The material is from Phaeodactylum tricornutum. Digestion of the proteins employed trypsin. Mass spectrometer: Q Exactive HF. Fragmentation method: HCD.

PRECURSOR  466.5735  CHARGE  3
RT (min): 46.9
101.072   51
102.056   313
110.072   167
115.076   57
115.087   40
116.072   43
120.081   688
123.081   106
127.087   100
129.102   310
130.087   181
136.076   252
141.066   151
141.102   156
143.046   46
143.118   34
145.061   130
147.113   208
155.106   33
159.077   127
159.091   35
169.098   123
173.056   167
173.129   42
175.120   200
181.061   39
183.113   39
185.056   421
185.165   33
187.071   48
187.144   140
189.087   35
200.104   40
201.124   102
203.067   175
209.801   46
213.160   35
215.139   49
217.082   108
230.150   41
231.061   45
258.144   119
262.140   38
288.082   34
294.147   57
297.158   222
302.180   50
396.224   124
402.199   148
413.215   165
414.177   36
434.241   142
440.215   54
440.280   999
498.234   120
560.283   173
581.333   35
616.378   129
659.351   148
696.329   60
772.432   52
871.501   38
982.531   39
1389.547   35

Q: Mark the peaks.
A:
101.072 immonium Q
102.056 immonium E
110.072 immonium H
120.081 immonium F
129.102 y1-H2O
130.087 y1-NH3
147.113 y1
203.067 a2
231.061 b2
258.144 y2-H2O
297.158 int. PAQ
396.224 int. PAQV
413.215 y3
414.177 int. FHE
560.283 y4
659.351 y5
772.432 y6
871.501 y7
982.531 y8-NH3

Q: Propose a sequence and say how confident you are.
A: DDPAQVIVFHEK
Est. probability: 99%

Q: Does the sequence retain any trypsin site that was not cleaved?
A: There are none.

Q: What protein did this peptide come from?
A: Clathrin heavy chain linker core motif domain-containing protein (PTTT1_LOCUS16091, A0A8J9S407), residues 194 to 205.

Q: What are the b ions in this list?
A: b2.

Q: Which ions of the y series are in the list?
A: y1, y3, y4, y5, y6 and y7.